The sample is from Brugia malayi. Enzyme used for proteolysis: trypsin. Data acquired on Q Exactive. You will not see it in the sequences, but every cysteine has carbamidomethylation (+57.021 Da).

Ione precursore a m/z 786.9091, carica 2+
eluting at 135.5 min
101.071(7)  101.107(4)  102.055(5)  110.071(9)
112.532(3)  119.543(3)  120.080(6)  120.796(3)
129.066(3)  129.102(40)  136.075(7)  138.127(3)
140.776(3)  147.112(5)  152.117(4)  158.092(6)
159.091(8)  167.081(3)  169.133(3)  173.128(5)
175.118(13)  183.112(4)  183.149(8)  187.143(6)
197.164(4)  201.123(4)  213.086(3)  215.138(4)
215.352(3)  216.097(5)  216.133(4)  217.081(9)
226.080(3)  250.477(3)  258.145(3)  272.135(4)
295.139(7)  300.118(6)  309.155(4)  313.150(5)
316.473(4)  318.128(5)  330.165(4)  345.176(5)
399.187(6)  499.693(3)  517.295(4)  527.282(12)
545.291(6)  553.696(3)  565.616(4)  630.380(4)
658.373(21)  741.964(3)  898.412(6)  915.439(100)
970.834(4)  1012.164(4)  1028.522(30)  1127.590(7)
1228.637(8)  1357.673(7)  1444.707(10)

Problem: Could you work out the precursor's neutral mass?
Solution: 1571.804 Da, calculated as (m/z − 1.00728) × 2.

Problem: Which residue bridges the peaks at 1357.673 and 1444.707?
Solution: The peaks are 87.034 apart, matching serine (S) with residue mass 87.032.

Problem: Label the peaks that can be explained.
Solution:
* 175.118 = y1 +R
* 915.439 = y8
* 1028.522 = y9 +I
* 1127.590 = y10 +V
* 1228.637 = y11 +T
* 1357.673 = y12 +E
* 1444.707 = y13 +S
* 216.133 = b2 +KS
* 345.176 = b3 +E
* 545.291 = b5 +TV
* 658.373 = b6 +I
* 158.092 = y1-NH3
* 272.135 = y2-NH3
* 898.412 = y8-NH3
* 527.282 = b5-H2O
* 101.107 = a1
* 517.295 = a5
* 630.380 = a6
* 129.066 = internal AG
* 173.128 = internal TV-CO
* 183.112 = internal TV-H2O
* 201.123 = internal TV
* 216.097 = internal SQ
* 217.081 = internal SE
* 295.139 = internal PSQ-H2O
* 300.118 = internal SET-H2O
* 313.150 = internal PSQ
* 318.128 = internal SET
* 330.165 = internal ETV
* 101.071 = Q immonium
* 102.055 = E immonium
* 159.091 = W immonium

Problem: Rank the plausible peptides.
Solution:
1. KSETVIPSQAGWNR: high

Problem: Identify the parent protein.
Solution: BMA-UNC-87, isoform b (Bma-unc-87, A0A5S6PJF5), residues 323 to 336.

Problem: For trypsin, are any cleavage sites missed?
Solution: Missed sites: 1, after K1.

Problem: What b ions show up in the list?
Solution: b2, b3, b5 and b6.